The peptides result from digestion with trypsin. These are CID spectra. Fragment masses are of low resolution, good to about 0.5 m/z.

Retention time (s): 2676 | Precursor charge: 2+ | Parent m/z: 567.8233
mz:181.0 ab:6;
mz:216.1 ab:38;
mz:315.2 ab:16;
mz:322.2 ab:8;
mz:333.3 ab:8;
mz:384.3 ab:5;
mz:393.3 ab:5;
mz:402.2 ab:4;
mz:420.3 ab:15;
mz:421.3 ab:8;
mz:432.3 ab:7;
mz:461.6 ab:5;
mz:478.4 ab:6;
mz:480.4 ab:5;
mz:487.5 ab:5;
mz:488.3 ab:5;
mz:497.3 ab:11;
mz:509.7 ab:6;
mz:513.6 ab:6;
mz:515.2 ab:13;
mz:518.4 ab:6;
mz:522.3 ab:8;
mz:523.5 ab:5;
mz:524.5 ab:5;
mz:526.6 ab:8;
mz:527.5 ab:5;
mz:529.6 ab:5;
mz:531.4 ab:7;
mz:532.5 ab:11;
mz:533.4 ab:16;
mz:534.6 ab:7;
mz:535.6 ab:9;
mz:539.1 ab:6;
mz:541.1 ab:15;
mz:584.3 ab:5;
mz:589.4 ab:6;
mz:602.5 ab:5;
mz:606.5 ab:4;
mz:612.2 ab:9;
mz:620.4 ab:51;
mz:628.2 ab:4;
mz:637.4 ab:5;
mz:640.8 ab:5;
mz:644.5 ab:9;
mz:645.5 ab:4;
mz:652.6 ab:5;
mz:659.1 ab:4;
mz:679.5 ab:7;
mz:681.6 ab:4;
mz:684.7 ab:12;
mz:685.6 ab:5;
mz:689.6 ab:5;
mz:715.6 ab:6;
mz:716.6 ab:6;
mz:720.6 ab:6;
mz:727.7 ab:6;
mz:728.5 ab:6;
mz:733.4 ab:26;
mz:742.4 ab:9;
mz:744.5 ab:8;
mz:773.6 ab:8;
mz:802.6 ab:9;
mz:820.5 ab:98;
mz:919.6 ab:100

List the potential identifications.
  SQVSLISVSSK: 0.98

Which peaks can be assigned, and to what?
| m/z | ion |
|---|---|
| 919.6 | y9+ |
| 820.5 | y8+ |
| 620.4 | y6+ |
| 216.1 | b2+ |
| 733.4 | y7+ |
| 315.2 | b3+ |
| 420.3 | y4+ |
| 497.3 | b5-H2O+ |
| 384.3 | b4-H2O+ |

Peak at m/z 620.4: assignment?
Peak m/z 620.4 -> y6+: the last 6 residues (ISVSSK), charge 1+.

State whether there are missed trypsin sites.
None were missed.

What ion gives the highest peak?
The signal at m/z 919.6 is annotated y9+: the last 9 residues (VSLISVSSK), charge 1+.